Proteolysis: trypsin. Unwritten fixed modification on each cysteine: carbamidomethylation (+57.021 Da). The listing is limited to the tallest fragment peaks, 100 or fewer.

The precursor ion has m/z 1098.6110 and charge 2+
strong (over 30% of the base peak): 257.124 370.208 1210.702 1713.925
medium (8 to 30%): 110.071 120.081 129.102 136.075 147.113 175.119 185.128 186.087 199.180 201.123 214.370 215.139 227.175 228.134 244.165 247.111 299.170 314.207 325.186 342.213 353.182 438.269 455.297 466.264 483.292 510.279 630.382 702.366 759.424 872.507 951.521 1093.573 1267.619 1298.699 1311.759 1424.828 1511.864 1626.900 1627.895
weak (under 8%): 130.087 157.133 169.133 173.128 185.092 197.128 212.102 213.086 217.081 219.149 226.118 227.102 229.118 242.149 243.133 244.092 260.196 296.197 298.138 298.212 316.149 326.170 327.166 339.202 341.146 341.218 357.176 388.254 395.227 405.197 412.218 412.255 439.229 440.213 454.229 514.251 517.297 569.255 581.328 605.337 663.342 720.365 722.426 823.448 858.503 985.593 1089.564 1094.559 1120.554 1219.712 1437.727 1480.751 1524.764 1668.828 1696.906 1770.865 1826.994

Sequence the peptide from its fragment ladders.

The 2+ precursor ion, m/z 1098.6110, has neutral mass 2195.207 Da.

The y-ion series, read from the C-terminus, with a start of 19.018 (water plus a proton):
y1 147.113: +128.095 = K
y2 260.196: +113.083 = L/I
y3 388.254: +128.058 = Q
y4 517.297: +129.043 = E
y5 630.382: +113.085 = L/I
y6 759.424: +129.042 = E
y7 872.507: +113.083 = L/I
y8 985.593: +113.086 = L/I
y10 1210.702: +225.109 = a gap that may be P + Q (this step gives no order)
y11 1311.759: +101.057 = T
y12 1424.828: +113.069 = L/I
y13 1511.864: +87.036 = S
y14 1626.900: +115.036 = maybe D
y15 1713.925: +87.025 = S
y16 1826.994: +113.069 = L/I
Interval from the last y ion to the full peptide (MH+): 369.22 = a gap that this step does not resolve

b ladder (N-terminus first), start = proton (1.007):
b2 186.087: +185.080 = a gap that may be A + N, or G + Q (this step gives no order)
b3 257.124: +71.037 = A
b4 370.208: +113.084 = L/I
b5 483.292: +113.084 = L/I

So far the sequence reads {185.080}ALLS{115.036}SLT{225.109}LLELEQLK, with masses in place of the unread parts. Any L could be I.

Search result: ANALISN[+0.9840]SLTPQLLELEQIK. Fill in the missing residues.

AN weighs 185.080, for the gap of 185.080.
N[+0.9840] weighs 115.027, for the gap of 115.036.
PQ weighs 225.111, for the gap of 225.109.
The whole peptide comes to 2195.205 Da, against 2195.207 measured.

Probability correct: 98%
Annotated peaks: 257.124 (b3+), 370.208 (b4+), 1210.702 (y10+), 1713.925 (y15+), 186.087 (b2+), 342.213 (a4+), 201.123 (internal IS), 314.207 (internal LIS), 630.382 (y5+), 299.170 (internal NAL), 147.113 (y1+), 483.292 (b5+), 1424.828 (y12+), 129.102 (y1-H2O+), 199.180 (internal LI-CO), 1627.895 (y14+ 13C), 353.182 (b4-NH3+), 1311.759 (y11+), 1511.864 (y13+), 759.424 (y6+), 1626.900 (y14+), 215.139 (internal LT), 227.175 (internal LI), 185.128 (internal AL), 466.264 (b5-NH3+), 872.507 (y7+), 455.297 (a5+), 260.196 (y2+), 412.255 (internal NALI), 517.297 (y4+), 226.118 (internal PQ), 173.128 (internal IS-CO), 242.149 (internal QL), 197.128 (internal LT-H2O), 243.133 (internal LE), 157.133 (internal AL-CO), 581.328 (internal PQLLE), 327.166 (internal TPQ), 298.138 (internal ISN[+0.9840]-H2O), 298.212 (internal ALI), 1696.906 (y15-NH3+), 1826.994 (y16+), 339.202 (internal PQL), 316.149 (internal ISN[+0.9840]), 130.087 (y1-NH3+), 985.593 (y8+), 388.254 (y3+), 296.197 (internal LIS-H2O)